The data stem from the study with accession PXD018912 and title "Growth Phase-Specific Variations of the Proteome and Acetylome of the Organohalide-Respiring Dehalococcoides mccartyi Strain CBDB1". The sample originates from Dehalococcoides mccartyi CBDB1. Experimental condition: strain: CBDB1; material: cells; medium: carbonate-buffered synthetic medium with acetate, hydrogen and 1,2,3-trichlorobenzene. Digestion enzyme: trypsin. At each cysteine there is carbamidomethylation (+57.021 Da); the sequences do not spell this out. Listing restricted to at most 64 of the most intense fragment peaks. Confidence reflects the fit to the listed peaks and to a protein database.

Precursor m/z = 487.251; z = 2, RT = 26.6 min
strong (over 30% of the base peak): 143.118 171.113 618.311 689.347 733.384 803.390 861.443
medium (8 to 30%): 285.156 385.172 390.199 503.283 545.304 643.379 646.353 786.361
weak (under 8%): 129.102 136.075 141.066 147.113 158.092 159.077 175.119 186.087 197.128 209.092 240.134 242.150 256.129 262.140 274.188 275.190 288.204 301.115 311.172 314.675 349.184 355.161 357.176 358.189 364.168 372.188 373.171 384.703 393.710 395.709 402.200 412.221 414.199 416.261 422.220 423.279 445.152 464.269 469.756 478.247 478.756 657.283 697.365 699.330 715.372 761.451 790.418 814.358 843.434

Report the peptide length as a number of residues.
9 residues long.

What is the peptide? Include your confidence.
1. GINADIQDK, probability 99%

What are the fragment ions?
129.102 [y(1)-H2O], 143.118 [a(2)], 147.113 [y(1)], 158.092 [internal NA-CO], 171.113 [b(2)], 186.087 [internal NA], 262.140 [y(2)], 285.156 [b(3)], 301.115 [internal NAD], 357.176 [internal DIQ], 372.188 [y(3)-H2O], 373.171 [y(3)-NH3], 390.199 [y(3)], 402.200 [y(7) 2+], 414.199 [internal INAD], 478.247 [p-H2O 2+], 503.283 [y(4)], 618.311 [y(5)], 689.347 [y(6)], 786.361 [y(7)-NH3], 803.390 [y(7)]
Further peaks fit a co-eluting peptide: LGASTEQLR/2 at m/z 487.77, with 175.119 [y(1)], 242.150 [b(3)], 288.204 [y(2)], 416.261 [y(3)], 545.304 [y(4)], 646.353 [y(5)], 733.384 [y(6)], 861.443 [y(8)]